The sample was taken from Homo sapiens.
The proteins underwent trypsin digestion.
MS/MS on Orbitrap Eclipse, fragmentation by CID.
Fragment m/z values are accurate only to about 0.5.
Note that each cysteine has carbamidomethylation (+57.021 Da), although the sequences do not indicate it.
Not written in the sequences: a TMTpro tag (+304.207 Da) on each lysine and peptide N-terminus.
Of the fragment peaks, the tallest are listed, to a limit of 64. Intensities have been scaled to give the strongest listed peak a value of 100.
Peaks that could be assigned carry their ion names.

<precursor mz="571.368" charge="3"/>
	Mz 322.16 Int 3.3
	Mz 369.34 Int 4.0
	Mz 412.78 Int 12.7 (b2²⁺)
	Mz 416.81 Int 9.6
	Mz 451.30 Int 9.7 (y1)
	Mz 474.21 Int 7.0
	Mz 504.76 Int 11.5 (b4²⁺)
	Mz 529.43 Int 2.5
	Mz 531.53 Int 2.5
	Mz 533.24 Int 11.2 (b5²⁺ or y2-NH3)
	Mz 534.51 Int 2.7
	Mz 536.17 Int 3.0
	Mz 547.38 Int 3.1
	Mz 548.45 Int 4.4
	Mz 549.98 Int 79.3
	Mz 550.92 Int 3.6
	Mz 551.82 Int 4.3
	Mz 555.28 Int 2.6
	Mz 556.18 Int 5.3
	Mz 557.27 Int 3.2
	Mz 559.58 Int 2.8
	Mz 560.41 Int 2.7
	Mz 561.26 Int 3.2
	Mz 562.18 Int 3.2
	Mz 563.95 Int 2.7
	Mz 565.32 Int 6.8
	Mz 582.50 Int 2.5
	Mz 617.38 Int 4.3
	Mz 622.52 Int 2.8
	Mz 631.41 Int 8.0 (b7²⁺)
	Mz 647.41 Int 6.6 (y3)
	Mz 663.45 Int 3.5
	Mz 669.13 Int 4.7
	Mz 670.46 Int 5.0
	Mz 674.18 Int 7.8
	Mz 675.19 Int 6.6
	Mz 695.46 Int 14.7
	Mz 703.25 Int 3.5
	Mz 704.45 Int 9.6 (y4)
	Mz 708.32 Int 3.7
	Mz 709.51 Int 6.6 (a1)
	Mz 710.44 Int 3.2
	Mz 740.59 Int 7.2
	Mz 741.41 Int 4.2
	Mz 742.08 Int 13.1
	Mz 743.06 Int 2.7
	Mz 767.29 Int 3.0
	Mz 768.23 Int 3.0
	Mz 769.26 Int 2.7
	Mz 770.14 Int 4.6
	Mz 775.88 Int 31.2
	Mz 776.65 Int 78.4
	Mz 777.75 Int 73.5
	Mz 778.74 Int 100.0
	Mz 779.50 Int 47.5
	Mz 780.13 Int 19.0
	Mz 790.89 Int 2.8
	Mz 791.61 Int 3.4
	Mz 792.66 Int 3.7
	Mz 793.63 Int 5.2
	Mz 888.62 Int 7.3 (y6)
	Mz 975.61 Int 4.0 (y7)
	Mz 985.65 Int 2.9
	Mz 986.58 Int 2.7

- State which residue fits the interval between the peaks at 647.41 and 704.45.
  The distance between the peaks is 57.04, which fits the residue mass of glycine (G), 57.02.

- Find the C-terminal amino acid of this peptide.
  Lysine, written K.

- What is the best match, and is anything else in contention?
  #1 KSPSGPVK [confident, 99%]